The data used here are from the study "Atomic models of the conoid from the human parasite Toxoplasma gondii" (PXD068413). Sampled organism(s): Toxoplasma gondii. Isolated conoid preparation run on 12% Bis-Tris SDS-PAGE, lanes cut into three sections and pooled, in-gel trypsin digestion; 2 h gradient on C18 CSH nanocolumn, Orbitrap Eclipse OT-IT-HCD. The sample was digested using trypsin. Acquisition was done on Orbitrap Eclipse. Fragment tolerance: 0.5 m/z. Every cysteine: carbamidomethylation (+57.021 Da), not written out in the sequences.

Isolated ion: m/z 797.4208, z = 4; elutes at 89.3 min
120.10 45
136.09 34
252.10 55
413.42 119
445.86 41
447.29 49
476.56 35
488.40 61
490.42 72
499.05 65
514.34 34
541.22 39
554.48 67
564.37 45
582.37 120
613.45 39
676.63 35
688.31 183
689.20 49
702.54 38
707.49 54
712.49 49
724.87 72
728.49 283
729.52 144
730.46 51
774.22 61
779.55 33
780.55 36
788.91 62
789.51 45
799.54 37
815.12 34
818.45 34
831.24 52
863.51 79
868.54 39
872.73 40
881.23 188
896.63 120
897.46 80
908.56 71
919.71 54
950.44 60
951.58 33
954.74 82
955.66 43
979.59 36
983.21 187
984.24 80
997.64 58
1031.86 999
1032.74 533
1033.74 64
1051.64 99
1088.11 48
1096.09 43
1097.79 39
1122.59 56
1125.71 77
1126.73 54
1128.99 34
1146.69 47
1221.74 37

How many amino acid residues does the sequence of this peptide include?
28 residues.

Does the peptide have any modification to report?
No, none.

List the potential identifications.
RPLFVDPATQPGFTLYRPEALDVDEALR 0.99

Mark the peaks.
  488.40 y4+
  702.54 y6+
  881.23 y15++
  954.74 y16++
  983.21 y17++
  1031.86 y18++
  688.31 y18+++
  514.34 b4+
  613.45 b5+
  728.49 b6+
  413.42 b7++
  896.63 b8+
  997.64 b9+
  1125.71 b10+
  799.54 y7-H2O+
  979.59 b9-H2O+
  120.10 immonium F
  136.09 immonium Y
  729.52 b6+ isotope
  897.46 b8+ isotope
  1126.73 b10+ isotope

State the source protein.
Myosin light chain 3, related protein (TGME49_250840, S8EP93), residues 288 to 315.